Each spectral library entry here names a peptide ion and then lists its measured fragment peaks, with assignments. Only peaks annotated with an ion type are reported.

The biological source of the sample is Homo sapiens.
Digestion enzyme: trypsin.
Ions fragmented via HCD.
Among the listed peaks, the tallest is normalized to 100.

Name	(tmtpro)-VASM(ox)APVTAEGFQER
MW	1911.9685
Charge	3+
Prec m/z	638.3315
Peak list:
#1 120.081 / 25 imm F
#2 175.119 / 67 y1
#3 258.109 / 35 internal AEG
#4 305.216 / 29 cleaved tag
#5 376.290 / 40 a1
#6 404.284 / 100 b1
#7 475.322 / 60 b2
#8 544.342 / 89 b3-H2O
#9 562.354 / 37 b3
#10 636.311 / 62 y5
#11 645.392 / 23 b4-CH4SO
#12 709.387 / 59 b4
#13 747.342 / 16 y6-H2O
#14 765.352 / 29 y6
#15 780.429 / 82 b5
#16 836.387 / 45 y7
#17 937.432 / 86 y8
#18 1036.504 / 25 y9
#19 1133.559 / 46 y10
Probability: 0.99

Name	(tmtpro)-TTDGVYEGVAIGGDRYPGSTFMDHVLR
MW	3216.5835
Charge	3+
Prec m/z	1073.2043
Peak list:
#1 110.071 / 19 imm H
#2 112.087 / 3 imm R-NH3
#3 136.075 / 8 imm Y
#4 158.092 / 3 y1-NH3
#5 175.119 / 32 y1
#6 209.139 / 3 internal HV-CO
#7 237.134 / 7 internal HV
#8 288.203 / 5 y2
#9 305.215 / 4 cleaved tag
#10 350.134 / 3 internal YEG
#11 387.271 / 3 y3
#12 406.263 / 8 b1
#13 507.304 / 6 b2
#14 524.329 / 100 y4
#15 622.337 / 19 b3
#16 679.359 / 6 b4
#17 750.433 / 4 a5
#18 778.427 / 15 b5
#19 789.894 / 12 y13^2
#20 790.395 / 16 y13^2 13C
#21 898.463 / 3 b15^2
#22 898.961 / 4 b15^2 13C
#23 941.491 / 5 b6
#24 1066.025 / 2 y20-NH3^2
#25 1067.533 / 7 precursor-NH3^3
#26 1070.531 / 5 b7
#27 1127.553 / 6 b8
#28 1226.621 / 4 b9
#29 1259.615 / 13 y11
#30 1290.127 / 7 b22^2
#31 1297.662 / 4 b10
#32 1298.638 / 11 y24^2
#33 1339.128 / 3 b23-NH3^2
#34 1347.642 / 5 b23^2
#35 1407.171 / 5 b24-H2O^2
#36 1422.681 / 5 y12
#37 1423.683 / 6 y12 13C
#38 1790.824 / 3 y16-NH3
#39 1791.828 / 4 y16-NH3 13C
Probability: 0.99

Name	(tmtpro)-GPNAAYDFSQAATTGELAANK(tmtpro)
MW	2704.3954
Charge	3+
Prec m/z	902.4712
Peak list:
#1 120.081 / 53 imm F
#2 136.076 / 33 imm Y
#3 159.076 / 6 internal TG
#4 200.103 / 5 internal QA
#5 216.098 / 9 internal SQ
#6 235.107 / 13 internal AY
#7 263.102 / 6 internal DF
#8 279.097 / 13 internal YD
#9 287.135 / 8 internal SQA
#10 288.119 / 9 internal TGE
#11 300.155 / 5 internal GEL
#12 305.215 / 16 cleaved tag
#13 350.135 / 13 internal AYD
#14 362.237 / 11 b1
#15 451.321 / 39 y1
#16 548.336 / 6 y2-NH3
#17 565.363 / 64 y2
#18 573.333 / 24 b3
#19 616.376 / 6 a4
#20 619.374 / 6 y3-NH3
#21 636.400 / 78 y3
#22 644.369 / 48 b4
#23 687.413 / 6 a5
#24 690.411 / 5 y4-NH3
#25 698.381 / 5 b5-NH3
#26 707.437 / 67 y4
#27 715.406 / 100 b5
#28 820.521 / 27 y5
#29 850.475 / 7 a6
#30 878.469 / 50 b6
#31 949.564 / 10 y6
#32 993.496 / 97 b7
#33 1006.585 / 28 y7
#34 1107.632 / 14 y8
#35 1112.569 / 7 a8
#36 1140.563 / 37 b8
#37 1208.682 / 10 y9
#38 1227.595 / 20 b9
#39 1279.714 / 7 y10
#40 1337.644 / 6 b10-H2O
#41 1355.654 / 14 b10
#42 1426.690 / 15 b11
#43 1497.728 / 13 b12
Probability: 0.99

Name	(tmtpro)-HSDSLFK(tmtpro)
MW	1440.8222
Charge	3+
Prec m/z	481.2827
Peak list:
#1 110.071 / 20 imm H
#2 120.081 / 62 imm F
#3 173.128 / 11 internal SL-CO
#4 175.071 / 3 internal SD-CO
#5 201.123 / 2 internal SL
#6 203.066 / 11 internal SD
#7 221.641 / 55 b1^2
#8 256.152 / 7 b2-H2O^2
#9 265.157 / 21 b2^2
#10 272.087 / 9 internal SDS-H2O
#11 290.098 / 8 internal SDS
#12 299.698 / 3 y2^2
#13 305.216 / 20 cleaved tag
#14 313.665 / 29 b3-H2O^2
#15 322.671 / 100 b3^2
#16 357.181 / 80 b4-H2O^2
#17 366.187 / 70 b4^2
#18 413.723 / 4 b5-H2O^2
#19 414.280 / 15 a1
#20 422.729 / 2 b5^2
#21 442.275 / 43 b1
#22 451.321 / 95 y1
#23 529.307 / 8 b2
#24 598.389 / 92 y2
#25 644.333 / 25 b3
#26 703.370 / 8 a4
#27 711.473 / 7 y3
#28 713.354 / 18 b4-H2O
#29 731.365 / 24 b4
#30 798.512 / 7 y4
#31 816.452 / 6 a5
#32 826.441 / 2 b5-H2O
#33 844.446 / 5 b5
#34 913.534 / 2 y5
Probability: 0.99